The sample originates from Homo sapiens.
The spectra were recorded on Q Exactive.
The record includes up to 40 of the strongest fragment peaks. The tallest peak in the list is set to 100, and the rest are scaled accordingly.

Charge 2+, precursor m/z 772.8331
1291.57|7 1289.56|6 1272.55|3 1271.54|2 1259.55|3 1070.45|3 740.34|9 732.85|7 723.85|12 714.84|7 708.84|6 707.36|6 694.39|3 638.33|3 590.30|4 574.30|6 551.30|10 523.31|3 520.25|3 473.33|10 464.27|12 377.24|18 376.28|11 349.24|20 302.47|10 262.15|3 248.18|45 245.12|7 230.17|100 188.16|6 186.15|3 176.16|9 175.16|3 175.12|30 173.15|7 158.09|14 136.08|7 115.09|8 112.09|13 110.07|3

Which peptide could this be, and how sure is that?
  [TMT6plex]-FSSSS[Phospho]GYGGGSSR: strong
  [TMT6plex]-FSSS[Phospho]SGYGGGSSR: very weak
These differ only in where the modification sits.

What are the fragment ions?
imm R-NH3: 112.09
imm Y: 136.08
y1-NH3: 158.09
y1: 175.12
cleaved tag: 230.17
y2-NH3: 245.12
y2: 262.15
a1: 349.24
b1: 377.24
b2: 464.27
y6: 520.25
a3: 523.31
b3: 551.30
b4: 638.33
b5-H3PO4: 707.36
parent-H3PO4++: 723.85
y8: 740.34
y12-H3PO4: 1070.45